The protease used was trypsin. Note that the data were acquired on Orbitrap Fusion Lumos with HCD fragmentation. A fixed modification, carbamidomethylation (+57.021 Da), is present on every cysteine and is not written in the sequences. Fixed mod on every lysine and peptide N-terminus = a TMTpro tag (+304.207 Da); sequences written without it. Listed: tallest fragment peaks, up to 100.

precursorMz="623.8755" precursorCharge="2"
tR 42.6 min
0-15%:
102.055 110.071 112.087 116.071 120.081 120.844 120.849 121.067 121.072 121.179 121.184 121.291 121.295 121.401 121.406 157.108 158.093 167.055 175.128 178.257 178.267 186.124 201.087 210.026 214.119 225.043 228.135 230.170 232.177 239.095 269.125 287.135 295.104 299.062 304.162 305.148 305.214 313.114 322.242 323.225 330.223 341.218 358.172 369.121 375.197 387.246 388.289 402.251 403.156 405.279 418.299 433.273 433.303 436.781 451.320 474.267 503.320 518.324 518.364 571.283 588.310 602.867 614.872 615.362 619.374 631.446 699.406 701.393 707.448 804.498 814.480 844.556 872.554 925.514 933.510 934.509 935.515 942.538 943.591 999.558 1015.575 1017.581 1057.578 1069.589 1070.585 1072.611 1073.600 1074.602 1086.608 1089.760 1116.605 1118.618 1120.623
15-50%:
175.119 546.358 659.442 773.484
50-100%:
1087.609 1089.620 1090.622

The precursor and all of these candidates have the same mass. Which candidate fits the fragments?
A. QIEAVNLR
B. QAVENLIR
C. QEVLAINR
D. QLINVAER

The answer is D, QLINVAER.

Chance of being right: 99%
Peak annotations:
175.119,y1
773.484,b4
546.358,b2
659.442,b3
433.273,b1
814.480,y7
872.554,b5
305.214,cleaved tag
588.310,y5
701.393,y6
358.172,y3-NH3
943.591,b6
571.283,y5-NH3
474.267,y4
158.093,y1-NH3
375.197,y3
615.362,prec-NH3^2
405.279,a1
287.135,y2-NH3
341.218,int LIN
614.872,prec-H2O^2
112.087,immonium R-NH3
304.162,y2
102.055,immonium E
518.364,a2
844.556,a5
631.446,a3
157.108,y1-H2O